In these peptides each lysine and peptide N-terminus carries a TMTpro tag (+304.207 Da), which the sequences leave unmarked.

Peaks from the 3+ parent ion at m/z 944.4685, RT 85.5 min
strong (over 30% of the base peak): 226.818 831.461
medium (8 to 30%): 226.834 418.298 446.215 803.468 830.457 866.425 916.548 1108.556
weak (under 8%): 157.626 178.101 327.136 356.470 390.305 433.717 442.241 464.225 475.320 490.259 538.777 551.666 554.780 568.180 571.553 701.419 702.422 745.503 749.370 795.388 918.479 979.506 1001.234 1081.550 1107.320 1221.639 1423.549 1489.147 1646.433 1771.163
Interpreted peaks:
y3+: 464.225
y9+: 918.479
y10+: 1081.550
b4+: 795.388
b5+: 866.425
b6+: 979.506
b7+: 1108.556
b8+: 1221.639
y3-H2O+: 446.215
Putative IDs: {"TMEEALELANDTQYGLGAGVW(+15.99)SR": "possible, 40%", "none of these": "possible, 60%"}
Measured neutral mass: 2830.384 Da

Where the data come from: The proteins were cleaved with trypsin. The mass spectrometer was Orbitrap Fusion Lumos.